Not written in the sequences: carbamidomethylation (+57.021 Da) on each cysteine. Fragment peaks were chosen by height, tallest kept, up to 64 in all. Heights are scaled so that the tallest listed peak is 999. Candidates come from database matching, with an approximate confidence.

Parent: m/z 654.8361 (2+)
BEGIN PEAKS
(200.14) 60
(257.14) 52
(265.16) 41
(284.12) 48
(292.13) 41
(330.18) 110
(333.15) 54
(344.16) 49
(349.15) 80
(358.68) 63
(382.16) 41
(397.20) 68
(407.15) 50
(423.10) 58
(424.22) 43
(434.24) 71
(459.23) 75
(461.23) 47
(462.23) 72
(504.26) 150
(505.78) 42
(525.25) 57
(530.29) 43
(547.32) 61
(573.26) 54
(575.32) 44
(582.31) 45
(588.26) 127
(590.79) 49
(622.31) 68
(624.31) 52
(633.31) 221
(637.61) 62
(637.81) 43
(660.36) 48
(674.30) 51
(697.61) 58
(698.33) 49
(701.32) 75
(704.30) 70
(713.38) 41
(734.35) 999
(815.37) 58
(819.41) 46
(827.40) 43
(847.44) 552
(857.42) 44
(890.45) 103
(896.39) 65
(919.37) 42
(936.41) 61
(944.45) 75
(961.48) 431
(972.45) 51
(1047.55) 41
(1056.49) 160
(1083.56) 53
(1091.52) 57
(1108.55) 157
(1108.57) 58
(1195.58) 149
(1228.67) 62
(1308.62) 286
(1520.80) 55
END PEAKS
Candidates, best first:
1. LSFNITEDELK: 0.99
PTMs: none | Chemical formula: C58H93N13O21 | Precursor mass error: -2.5 ppm | Intensity explained: 52% | Cleavages seen: 7 of 10 | Source protein: Nucleolin (Ncl, P09405) | Location: 402-412 | Organism: Mus musculus | Precursor neutral mass: 1307.658 Da | Stretches of unproven order: D8-K11
Matched peaks:
734.35 → y6
847.44 → y7
961.48 → y8
633.31 → y5
1108.55 → y9
504.26 → y4
1195.58 → y10
330.18 → b3-H2O
349.15 → internal-SFN
944.45 → y8-NH3
462.23 → b4
434.24 → a4
358.68 → y6-H2O++
547.32 → a5
1091.52 → y9-NH3
575.32 → b5

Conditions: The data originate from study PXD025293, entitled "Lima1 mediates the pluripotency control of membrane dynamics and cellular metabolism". Sample species: Mus musculus. Conditions of this sample: treatment: proximity-dependent biotinylation of Lima1 interactors; extract: anti-biotin antibody enrichment of biotinylated peptides. The sample was digested using trypsin. The mass spectrometer used for acquisition was timsTOF Pro. The software merged each recognised isotope cluster into one peak at charge 1.